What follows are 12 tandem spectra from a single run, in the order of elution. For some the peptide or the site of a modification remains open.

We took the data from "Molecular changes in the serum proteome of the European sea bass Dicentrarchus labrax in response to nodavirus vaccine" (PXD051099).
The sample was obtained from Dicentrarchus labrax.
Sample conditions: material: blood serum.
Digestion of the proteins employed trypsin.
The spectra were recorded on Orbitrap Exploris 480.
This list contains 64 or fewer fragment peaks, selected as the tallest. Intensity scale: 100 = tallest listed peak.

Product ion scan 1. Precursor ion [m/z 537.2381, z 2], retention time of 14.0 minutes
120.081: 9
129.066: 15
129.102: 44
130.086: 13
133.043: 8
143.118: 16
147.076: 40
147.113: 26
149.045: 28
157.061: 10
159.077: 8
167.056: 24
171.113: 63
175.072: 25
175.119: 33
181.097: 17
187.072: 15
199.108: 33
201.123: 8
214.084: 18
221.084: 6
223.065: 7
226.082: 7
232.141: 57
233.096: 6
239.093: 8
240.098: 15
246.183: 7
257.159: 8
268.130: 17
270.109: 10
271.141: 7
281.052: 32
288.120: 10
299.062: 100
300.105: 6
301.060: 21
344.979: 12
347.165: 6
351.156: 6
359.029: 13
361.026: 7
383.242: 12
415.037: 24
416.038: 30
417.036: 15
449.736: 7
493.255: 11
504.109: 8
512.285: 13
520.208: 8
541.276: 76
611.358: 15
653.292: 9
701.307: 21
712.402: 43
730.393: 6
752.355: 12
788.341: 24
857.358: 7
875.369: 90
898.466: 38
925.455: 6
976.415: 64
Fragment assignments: 175.119 -> y1 +R; 232.141 -> y2 +G; 347.165 -> y3 +D; 541.276 -> y5 +PP; 271.141 -> y5(2+); 701.307 -> y6 +C[Carbamidomethyl]; 351.156 -> y6(2+); 788.341 -> y7 +S; 875.369 -> y8 +S; 976.415 -> y9 +T; 199.108 -> b2 +PT; 857.358 -> y8-H2O; 181.097 -> b2-H2O; 268.130 -> b3-H2O; 171.113 -> a2; 270.109 -> internal PDG; 133.043 -> Imm-C(cam)
Assignment: PTSSC[Carbamidomethyl]PPDGR
Probability correct: 99%
Close rivals: none close
Modified residues: carbamidomethylation on C5
Formula: C42H68N14O17S
Bonds covered: 8 of 9
From protein: Biotinidase (A0A8C4ELY3)
Residues: 174-183
Taxon: Dicentrarchus labrax

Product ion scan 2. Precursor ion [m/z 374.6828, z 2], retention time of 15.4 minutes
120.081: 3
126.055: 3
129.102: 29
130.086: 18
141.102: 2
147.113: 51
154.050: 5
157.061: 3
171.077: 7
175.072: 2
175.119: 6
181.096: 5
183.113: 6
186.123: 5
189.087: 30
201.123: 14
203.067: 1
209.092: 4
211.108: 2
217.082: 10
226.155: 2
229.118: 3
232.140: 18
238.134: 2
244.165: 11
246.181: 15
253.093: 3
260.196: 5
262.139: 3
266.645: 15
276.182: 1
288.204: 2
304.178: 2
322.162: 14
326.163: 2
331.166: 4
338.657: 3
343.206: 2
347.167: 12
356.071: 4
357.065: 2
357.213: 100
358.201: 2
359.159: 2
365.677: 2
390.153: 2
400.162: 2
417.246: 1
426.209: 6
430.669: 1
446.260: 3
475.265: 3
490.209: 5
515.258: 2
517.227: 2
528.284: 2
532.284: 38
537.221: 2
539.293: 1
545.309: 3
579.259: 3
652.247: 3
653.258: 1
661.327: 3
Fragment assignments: 175.119 -> y1 +R; 232.140 -> y2 +G; 347.167 -> y3 +D; 475.265 -> y4 +K; 238.134 -> y4(2+); 532.284 -> y5 +G; 266.645 -> y5(2+); 661.327 -> y6 +E; 331.166 -> y6(2+); 217.082 -> b2 +SE; 517.227 -> b5 +GKD; 515.258 -> y5-NH3; 322.162 -> y6-H2O(2+); 189.087 -> a2; 365.677 -> p-H2O(2+)
Assignment: SEGKDGR
Probability correct: 99%
Close rivals: none close
Modified residues: none
Formula: C28H49N11O13
Bonds covered: 6 of 6
From protein: Vitellogenin domain-containing protein (pum2, A0A8C4GTF6)
Residues: 971-977
Taxon: Dicentrarchus labrax

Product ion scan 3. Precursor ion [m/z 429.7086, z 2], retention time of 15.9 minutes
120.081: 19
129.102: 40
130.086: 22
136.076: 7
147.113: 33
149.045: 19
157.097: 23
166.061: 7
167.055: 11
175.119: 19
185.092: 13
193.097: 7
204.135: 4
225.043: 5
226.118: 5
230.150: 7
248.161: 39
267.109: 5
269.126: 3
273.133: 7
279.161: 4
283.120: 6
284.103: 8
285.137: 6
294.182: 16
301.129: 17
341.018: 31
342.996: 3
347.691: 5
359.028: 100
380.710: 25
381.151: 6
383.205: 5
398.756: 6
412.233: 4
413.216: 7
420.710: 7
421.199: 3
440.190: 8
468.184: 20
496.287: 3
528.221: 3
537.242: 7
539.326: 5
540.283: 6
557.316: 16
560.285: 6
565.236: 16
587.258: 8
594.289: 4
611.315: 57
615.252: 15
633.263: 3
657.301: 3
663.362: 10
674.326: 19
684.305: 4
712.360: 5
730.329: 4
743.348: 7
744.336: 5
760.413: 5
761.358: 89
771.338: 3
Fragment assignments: 147.113 -> y1 +K; 294.182 -> y2 +F; 560.285 -> y4 +EH; 674.326 -> y5 +N; 761.358 -> y6 +S; 185.092 -> b2 +PS; 565.236 -> b5 +NEH; 283.120 -> b5(2+); 129.102 -> y1-H2O; 130.086 -> y1-NH3; 657.301 -> y5-NH3; 743.348 -> y6-H2O; 744.336 -> y6-NH3; 157.097 -> a2; 537.242 -> a5; 421.199 -> p-NH3(2+); 381.151 -> internal NEH; 468.184 -> internal SNEH; 528.221 -> internal NEHF; 120.081 -> Imm-F
Assignment: PSNEHFK
Probability correct: 98%
Close rivals: none close
Modified residues: none
Formula: C38H55N11O12
Bonds covered: 5 of 6

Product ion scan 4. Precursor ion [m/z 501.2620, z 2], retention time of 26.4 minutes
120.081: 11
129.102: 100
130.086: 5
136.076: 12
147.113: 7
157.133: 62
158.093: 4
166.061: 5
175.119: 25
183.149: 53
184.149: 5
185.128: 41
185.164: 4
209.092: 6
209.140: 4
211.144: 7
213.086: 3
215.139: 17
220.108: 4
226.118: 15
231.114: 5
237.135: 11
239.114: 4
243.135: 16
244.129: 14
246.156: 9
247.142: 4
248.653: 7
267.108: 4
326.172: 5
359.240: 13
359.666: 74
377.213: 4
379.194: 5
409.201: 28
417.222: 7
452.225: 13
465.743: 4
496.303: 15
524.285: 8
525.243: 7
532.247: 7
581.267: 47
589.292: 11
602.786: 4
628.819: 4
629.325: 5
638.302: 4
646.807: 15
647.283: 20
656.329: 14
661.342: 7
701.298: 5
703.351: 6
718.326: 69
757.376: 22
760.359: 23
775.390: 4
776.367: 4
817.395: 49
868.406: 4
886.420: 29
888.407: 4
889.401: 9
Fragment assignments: 175.119 -> y1 +R; 452.225 -> y3 +NY; 581.267 -> y4 +E; 718.326 -> y5 +H; 359.666 -> y5(2+); 817.395 -> y6 +V; 409.201 -> y6(2+); 465.743 -> y7(2+) +I; 185.128 -> b2 +AI; 158.093 -> y1-NH3; 701.298 -> y5-NH3; 157.133 -> a2; 209.140 -> internal VH-CO; 237.135 -> internal VH; 239.114 -> internal HE-CO; 267.108 -> internal HE; 136.076 -> Imm-Y
Assignment: AIVHENYR
Probability correct: 99%
Close rivals: none close
Modified residues: none
Formula: C44H68N14O13
Bonds covered: 6 of 7

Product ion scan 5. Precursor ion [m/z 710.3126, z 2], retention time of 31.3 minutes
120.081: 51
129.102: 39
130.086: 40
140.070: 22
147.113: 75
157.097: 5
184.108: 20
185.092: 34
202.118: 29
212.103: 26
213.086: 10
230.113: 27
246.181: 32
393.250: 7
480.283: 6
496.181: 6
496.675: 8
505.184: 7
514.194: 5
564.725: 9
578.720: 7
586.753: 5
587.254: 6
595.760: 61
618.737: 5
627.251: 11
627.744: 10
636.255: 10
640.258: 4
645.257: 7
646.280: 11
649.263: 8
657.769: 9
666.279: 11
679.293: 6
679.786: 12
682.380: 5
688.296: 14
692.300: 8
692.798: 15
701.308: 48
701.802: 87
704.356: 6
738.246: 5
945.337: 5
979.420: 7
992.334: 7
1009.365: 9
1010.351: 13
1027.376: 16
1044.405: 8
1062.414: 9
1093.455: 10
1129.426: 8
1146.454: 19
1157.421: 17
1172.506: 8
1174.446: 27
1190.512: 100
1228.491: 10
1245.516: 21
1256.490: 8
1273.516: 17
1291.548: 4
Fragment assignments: 147.113 -> y1 +K; 246.181 -> y2 +V; 393.250 -> y3 +F; 480.283 -> y4 +S; 682.380 -> y6 +TT; 979.420 -> y8 +C[Carbamidomethyl]D[Cation:Na]; 1093.455 -> y9 +N; 1190.512 -> y10 +P; 595.760 -> y10(2+); 1291.548 -> y11 +T; 646.280 -> y11(2+); 230.113 -> b2 +QT; 738.246 -> b6; 1027.376 -> b9 +TTS; 1174.446 -> b10 +F; 1273.516 -> b11 +V; 129.102 -> y1-H2O; 130.086 -> y1-NH3; 1172.506 -> y10-H2O; 586.753 -> y10-H2O(2+); 212.103 -> b2-H2O; 213.086 -> b2-NH3; 1009.365 -> b9-H2O; 1010.351 -> b9-NH3; 1157.421 -> b10-NH3; 1256.490 -> b11-NH3; 202.118 -> a2; 1146.454 -> a10; 1245.516 -> a11; 701.308 -> p-H2O(2+); 701.802 -> p-NH3(2+); 120.081 -> Imm-F; 587.254 -> y10-H2O(2+) iso1
Assignment: QTPNC[Carbamidomethyl]DTTSFVK plus a sodium ion in place of a proton (+21.982 Da), site not determined
Probability correct: 90%
Close rivals: none close
From protein: Complement component c3-1 (C3, F8R8R0)
Residues: 771-782
Taxon: Dicentrarchus labrax

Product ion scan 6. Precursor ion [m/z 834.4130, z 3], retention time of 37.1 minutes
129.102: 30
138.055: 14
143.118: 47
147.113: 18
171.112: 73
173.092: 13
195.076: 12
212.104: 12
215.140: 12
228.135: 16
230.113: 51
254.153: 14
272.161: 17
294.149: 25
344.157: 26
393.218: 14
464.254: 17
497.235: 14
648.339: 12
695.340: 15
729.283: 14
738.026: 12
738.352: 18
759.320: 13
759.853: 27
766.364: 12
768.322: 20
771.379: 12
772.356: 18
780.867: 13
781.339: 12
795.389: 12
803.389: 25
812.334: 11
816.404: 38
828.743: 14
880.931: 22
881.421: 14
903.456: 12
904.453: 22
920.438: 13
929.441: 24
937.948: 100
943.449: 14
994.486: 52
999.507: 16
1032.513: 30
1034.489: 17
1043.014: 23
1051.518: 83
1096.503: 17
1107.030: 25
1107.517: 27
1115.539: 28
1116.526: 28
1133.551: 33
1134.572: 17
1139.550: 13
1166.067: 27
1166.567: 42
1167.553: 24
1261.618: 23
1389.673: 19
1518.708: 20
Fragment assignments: 147.113 -> y1 +K; 803.389 -> y6; 904.453 -> y7 +T; 1032.513 -> y8 +Q; 1133.551 -> y9 +T; 1261.618 -> y10 +Q; 1389.673 -> y11 +Q; 695.340 -> y11(2+); 1518.708 -> y12 +E; 759.853 -> y12(2+); 816.404 -> y13(2+) +L; 880.931 -> y14(2+) +E; 937.948 -> y15(2+) +N; 994.486 -> y16(2+) +I; 1051.518 -> y17(2+) +N; 1115.539 -> y18(2+) +Q; 1166.067 -> y19(2+) +T; 171.112 -> b2 +VA; 272.161 -> b3 +T; 129.102 -> y1-H2O; 1116.526 -> y9-NH3; 929.441 -> y15-NH3(2+); 1043.014 -> y17-NH3(2+); 1107.030 -> y18-NH3(2+); 254.153 -> b3-H2O; 497.235 -> b5-NH3; 143.118 -> a2; 828.743 -> p-NH3(3+); 173.092 -> internal AT; 212.104 -> internal TQ-H2O; 228.135 -> internal NI; 230.113 -> internal TQ; 344.157 -> internal TQN; 1166.567 -> y19(2+) iso1
Assignment: VATQNINELEQQTQTQQREN[Deamidated]K
Probability correct: 50%
Close rivals: VATQNINELEQQTQTQ[Deamidated]QRENK (25%); VATQNINELEQQTQTQQ[Deamidated]RENK (20%)
From protein: B30.2/SPRY domain-containing protein (si:ch211-14a17.10, A0A8P4GA14)
Residues: 1269-1289
Taxon: Dicentrarchus labrax

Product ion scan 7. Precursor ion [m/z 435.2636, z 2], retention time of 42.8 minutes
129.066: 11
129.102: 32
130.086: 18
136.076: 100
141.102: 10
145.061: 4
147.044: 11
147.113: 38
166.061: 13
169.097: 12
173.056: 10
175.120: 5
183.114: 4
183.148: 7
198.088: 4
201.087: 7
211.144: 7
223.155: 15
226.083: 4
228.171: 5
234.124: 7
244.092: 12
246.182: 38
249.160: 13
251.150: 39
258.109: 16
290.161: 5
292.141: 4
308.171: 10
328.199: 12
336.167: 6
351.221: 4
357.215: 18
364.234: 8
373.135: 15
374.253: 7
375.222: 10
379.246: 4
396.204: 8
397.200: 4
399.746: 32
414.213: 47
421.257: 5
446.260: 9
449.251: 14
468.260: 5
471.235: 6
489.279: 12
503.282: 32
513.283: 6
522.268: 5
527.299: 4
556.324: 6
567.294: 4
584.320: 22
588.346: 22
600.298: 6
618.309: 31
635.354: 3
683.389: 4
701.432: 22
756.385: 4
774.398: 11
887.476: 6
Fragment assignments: 175.120 -> y1 +R; 374.253 -> y3 +KA; 489.279 -> y4 +D; 588.346 -> y5 +V; 701.432 -> y6 +L; 351.221 -> y6(2+); 399.746 -> y7(2+) +P; 169.097 -> b2 +AP; 141.102 -> a2
Assignment: APLVDKAR
Probability correct: 90%
Close rivals: none close
Modified residues: none
Formula: C38H68N12O11
Bonds covered: 6 of 7
From protein: Apolipoprotein A-II (apoa2, A0A8C4DAE6)
Residues: 99-106
Taxon: Dicentrarchus labrax

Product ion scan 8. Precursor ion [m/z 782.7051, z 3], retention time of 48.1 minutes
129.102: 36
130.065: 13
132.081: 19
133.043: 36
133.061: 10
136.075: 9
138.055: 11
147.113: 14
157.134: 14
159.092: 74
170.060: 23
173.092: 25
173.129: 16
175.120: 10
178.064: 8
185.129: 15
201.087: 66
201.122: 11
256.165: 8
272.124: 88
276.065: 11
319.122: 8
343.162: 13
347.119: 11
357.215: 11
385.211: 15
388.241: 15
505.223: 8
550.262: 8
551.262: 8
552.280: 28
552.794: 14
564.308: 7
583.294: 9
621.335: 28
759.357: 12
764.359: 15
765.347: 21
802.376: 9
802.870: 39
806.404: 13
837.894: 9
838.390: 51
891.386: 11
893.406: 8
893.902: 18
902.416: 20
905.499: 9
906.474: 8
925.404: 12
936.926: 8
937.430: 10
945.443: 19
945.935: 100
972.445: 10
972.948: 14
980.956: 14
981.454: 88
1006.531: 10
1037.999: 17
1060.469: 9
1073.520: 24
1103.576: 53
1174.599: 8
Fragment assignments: 175.120 -> y1 +R; 388.241 -> y3 +RG; 564.308 -> y10(2+); 759.357 -> y13(2+) +C[Carbamidomethyl]DN[Deamidated]; 802.870 -> y14(2+) +S; 838.390 -> y15(2+) +A; 902.416 -> y16(2+) +Q; 945.935 -> y17(2+) +S; 981.454 -> y18(2+) +A; 1037.999 -> y19(2+) +L; 1073.520 -> y20(2+) +A; 201.087 -> b2 +AE; 272.124 -> b3 +A; 385.211 -> b4 +L; 583.294 -> y5-NH3; 893.406 -> y16-H2O(2+); 893.902 -> y16-NH3(2+); 936.926 -> y17-H2O(2+); 937.430 -> y17-NH3(2+); 972.445 -> y18-H2O(2+); 972.948 -> y18-NH3(2+); 173.092 -> a2; 357.215 -> a4; 157.134 -> internal AL-CO; 185.129 -> internal AL; 256.165 -> internal ALA; 276.065 -> internal C[Carbamidomethyl]D; 133.043 -> Imm-C(cam)
Assignment: AEALASQASC[Carbamidomethyl]DN[Deamidated]EIVSVPDRGR
Probability correct: 75%
Close rivals: none close

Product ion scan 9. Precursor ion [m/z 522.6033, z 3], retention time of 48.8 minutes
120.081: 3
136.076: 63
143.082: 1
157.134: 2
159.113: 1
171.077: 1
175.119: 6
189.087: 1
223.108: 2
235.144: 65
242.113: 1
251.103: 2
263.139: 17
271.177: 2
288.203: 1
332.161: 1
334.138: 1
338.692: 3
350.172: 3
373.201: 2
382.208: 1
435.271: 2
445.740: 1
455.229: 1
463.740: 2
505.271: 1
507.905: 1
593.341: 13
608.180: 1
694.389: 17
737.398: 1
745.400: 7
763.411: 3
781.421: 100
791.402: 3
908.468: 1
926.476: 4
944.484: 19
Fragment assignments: 175.119 -> y1 +R; 288.203 -> y2 +L; 455.229 -> y8(2+); 271.177 -> y2-NH3; 159.113 -> a2
Assignment: SVVQDKDAGLNLLR and a calcium ion in place of two protons (+37.947 Da), position not fixed by the fragments
Probability correct: 40%
Close rivals: none close

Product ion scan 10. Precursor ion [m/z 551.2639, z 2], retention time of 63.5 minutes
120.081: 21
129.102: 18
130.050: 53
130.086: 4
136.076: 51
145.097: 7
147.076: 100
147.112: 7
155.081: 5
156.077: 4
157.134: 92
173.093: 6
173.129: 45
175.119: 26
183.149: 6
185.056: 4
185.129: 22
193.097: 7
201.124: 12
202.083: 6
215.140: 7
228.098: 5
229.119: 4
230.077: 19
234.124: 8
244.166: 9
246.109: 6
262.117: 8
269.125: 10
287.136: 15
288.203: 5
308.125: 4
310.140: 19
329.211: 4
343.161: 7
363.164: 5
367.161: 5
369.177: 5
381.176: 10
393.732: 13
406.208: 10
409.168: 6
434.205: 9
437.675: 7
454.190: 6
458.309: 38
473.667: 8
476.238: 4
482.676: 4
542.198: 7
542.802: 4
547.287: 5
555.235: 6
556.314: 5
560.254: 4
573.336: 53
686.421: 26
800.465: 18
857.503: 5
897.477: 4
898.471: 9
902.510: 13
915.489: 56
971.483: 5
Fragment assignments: 147.076 -> y1 +Q; 310.140 -> y2 +Y; 367.161 -> y3 +G; 454.190 -> y4 +S; 555.235 -> y5 +T; 173.093 -> b2 +AT; 287.136 -> b3 +N; 434.205 -> b4 +F; 547.287 -> b5 +L; 130.050 -> y1-NH3; 155.081 -> b2-H2O; 269.125 -> b3-H2O; 145.097 -> a2; 406.208 -> a4; 228.098 -> internal TSG-H2O; 246.109 -> internal TSG; 308.125 -> internal SGY; 363.164 -> internal TNF; 120.081 -> Imm-F; 136.076 -> Imm-Y
Assignment: ATNFLTSGYQ
Probability correct: 99%
Close rivals: none close
Modified residues: none
Formula: C49H72N12O17
Bonds covered: 8 of 9

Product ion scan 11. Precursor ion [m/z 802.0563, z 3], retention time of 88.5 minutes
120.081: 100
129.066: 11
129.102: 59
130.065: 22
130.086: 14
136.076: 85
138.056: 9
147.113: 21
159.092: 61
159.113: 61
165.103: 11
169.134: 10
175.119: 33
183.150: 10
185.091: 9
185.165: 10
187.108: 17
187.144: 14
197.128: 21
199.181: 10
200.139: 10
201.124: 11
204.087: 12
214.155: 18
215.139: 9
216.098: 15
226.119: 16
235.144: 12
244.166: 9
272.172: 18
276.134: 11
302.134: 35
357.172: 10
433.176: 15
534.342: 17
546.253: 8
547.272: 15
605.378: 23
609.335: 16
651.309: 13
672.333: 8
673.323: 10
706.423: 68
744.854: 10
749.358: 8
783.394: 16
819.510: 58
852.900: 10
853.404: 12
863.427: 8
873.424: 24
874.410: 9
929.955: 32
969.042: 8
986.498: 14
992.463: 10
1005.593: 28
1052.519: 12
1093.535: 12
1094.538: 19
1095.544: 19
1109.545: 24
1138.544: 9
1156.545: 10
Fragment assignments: 175.119 -> y1 +R; 272.172 -> y2 +P; 609.335 -> y5 +SHL; 1093.535 -> y10; 547.272 -> y10(2+); 873.424 -> y16(2+); 929.955 -> y17(2+) +I; 986.498 -> y18(2+) +I; 1109.545 -> y20(2+) +DM; 187.108 -> b2 +SV; 302.134 -> b3 +D; 433.176 -> b4 +M; 546.253 -> b5 +I; 159.113 -> a2
Assignment: SVDMIILLTDGMPNSGESHLPR, carrying a sodium ion in place of a proton (+21.982 Da) at an undetermined site
Probability correct: 40%
Close rivals: none close

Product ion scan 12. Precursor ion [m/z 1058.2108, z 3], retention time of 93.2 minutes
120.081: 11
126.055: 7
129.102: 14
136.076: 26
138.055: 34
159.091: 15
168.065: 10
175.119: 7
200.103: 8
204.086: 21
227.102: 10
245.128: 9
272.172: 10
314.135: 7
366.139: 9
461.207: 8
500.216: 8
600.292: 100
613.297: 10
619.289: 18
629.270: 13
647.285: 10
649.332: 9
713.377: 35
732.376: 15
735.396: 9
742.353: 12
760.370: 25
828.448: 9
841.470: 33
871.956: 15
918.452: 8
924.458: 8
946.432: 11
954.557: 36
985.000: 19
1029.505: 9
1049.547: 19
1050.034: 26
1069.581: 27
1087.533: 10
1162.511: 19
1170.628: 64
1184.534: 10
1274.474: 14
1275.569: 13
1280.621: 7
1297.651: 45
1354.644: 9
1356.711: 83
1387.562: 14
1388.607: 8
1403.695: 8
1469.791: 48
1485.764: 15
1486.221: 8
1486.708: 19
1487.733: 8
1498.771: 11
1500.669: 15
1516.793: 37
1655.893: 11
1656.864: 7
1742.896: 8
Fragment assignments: 175.119 -> y1 +R; 924.458 -> y8; 1087.533 -> y9 +Y; 1297.651 -> y11 +PI; 649.332 -> y11(2+); 200.103 -> b2 +QA; 1280.621 -> y11-NH3; 136.076 -> Imm-Y; 159.091 -> Imm-W
Assignment: QAPGKGLEWIAYISTASTPIYYSQSVQGR isolated at M+1
Probability correct: 60%
Close rivals: none close